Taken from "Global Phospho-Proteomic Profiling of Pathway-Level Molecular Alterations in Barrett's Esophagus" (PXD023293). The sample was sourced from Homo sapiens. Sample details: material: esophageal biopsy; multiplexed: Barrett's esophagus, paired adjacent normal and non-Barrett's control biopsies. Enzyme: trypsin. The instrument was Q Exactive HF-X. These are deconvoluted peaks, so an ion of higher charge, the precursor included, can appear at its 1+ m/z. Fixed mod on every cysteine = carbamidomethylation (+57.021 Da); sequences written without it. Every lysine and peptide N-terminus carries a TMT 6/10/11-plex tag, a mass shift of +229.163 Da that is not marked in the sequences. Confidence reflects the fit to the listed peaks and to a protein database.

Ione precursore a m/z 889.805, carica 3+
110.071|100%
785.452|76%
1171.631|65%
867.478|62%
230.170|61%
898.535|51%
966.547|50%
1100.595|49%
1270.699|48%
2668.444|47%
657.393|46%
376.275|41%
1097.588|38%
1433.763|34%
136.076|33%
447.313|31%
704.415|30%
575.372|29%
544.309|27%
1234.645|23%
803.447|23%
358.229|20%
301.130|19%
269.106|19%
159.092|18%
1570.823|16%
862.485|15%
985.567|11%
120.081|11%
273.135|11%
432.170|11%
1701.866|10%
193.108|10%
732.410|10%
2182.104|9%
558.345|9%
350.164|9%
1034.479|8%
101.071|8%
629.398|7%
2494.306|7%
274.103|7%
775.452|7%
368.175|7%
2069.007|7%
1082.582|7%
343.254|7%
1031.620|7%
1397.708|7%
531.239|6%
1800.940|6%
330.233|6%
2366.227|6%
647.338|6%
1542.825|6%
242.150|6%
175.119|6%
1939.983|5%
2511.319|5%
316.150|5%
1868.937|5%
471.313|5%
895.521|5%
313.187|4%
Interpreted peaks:
- 376.275: y1 +K
- 447.313: y2 +A
- 575.372: y3 +Q
- 704.415: y4 +E
- 867.478: y5 +Y
- 966.547: y6 +V
- 1097.588: y7 +M
- 1234.645: y8 +H
- 1397.708: y9 +Y
- 358.229: b1 +Q
- 544.309: b2 +W
- 657.393: b3 +I
- 785.452: b4 +Q
- 898.535: b5 +I
- 985.567: b6 +S
- 1100.595: b7 +D
- 1171.631: b8 +A
- 1270.699: b9 +V
- 1433.763: b10 +Y
- 1570.823: b11 +H
- 1701.866: b12 +M
- 1800.940: b13 +V
- 558.345: y3-NH3
- 1082.582: b7-H2O
- 330.233: a1
- 629.398: a3
- 1542.825: a11
- 242.150: IQ internal
- 269.106: HM internal
- 273.135: YH-CO internal
- 274.103: SDA internal
- 301.130: YH internal
- 316.150: ISD internal
- 368.175: HMV internal
- 432.170: YHM internal
- 531.239: VYHM internal
- 101.071: imm Q
- 110.071: imm H
- 136.076: imm Y
- 159.092: imm W
- 230.170: intact tag
Best candidate: QWIQISDAVYHMVYEQAK (99%)
Modified residues: only the fixed ones
Chemical formula: C117[13C]8H189N27[15N]2O33S
Monoisotopic mass: 2666.3932 Da
Backbone bonds with an ion: 17 of 17
Source protein: Protein Niban 2 (NIBAN2, Q96TA1)